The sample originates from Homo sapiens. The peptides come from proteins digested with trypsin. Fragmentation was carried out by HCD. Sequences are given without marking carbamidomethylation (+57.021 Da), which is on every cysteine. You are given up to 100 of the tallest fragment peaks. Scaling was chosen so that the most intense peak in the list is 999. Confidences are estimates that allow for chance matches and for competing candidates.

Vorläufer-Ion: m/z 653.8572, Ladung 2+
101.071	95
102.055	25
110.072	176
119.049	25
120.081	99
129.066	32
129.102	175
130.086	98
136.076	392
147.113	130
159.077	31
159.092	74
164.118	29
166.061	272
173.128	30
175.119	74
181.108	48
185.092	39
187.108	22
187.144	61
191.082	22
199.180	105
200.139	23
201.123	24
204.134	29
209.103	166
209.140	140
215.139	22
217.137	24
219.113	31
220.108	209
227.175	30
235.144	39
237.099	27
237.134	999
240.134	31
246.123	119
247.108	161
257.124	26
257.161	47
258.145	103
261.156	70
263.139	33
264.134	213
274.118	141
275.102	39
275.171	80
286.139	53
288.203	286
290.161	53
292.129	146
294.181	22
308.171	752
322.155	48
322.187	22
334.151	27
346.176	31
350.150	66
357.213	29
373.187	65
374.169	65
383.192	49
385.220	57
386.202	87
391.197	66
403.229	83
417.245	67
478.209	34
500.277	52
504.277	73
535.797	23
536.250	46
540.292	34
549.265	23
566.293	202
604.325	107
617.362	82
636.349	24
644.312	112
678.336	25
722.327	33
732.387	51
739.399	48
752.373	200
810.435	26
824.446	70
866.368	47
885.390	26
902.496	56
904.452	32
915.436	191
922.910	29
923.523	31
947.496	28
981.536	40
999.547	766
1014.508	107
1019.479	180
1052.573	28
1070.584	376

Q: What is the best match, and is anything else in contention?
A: VHAPGLN[+0.9840]LSGVGGK
Probability: 0.99
Other candidates: -

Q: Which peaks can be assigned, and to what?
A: 147.113 is y1, 204.134 is y2, 261.156 is y3, 417.245 is y5, 504.277 is y6, 617.362 is y7, 732.387 is y8, 902.496 is y10, 999.547 is y11, 500.277 is y11²⁺, 1070.584 is y12, 535.797 is y12²⁺, 604.325 is y13²⁺, 237.134 is b2, 308.171 is b3, 947.496 is b10, 129.102 is y1-H2O, 130.086 is y1-NH3, 187.108 is y2-NH3, 981.536 is y11-H2O, 1052.573 is y12-H2O, 290.161 is b3-H2O, 209.140 is a2, 173.128 is int LS-CO, 181.108 is int HA-CO, 201.123 is int LS, 209.103 is int HA, 240.134 is int LSG-H2O, 258.145 is int LSG, 286.139 is int GLN[+0.9840], 357.213 is int LSGV, 383.192 is int PGLN[+0.9840], 110.072 is imm(H)

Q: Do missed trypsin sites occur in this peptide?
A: Zero missed sites.

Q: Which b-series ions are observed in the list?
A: b2, b3 and b10.

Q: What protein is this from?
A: Neuroblast differentiation-associated protein AHNAK (AHNAK, Q09666), residues 5324 to 5337.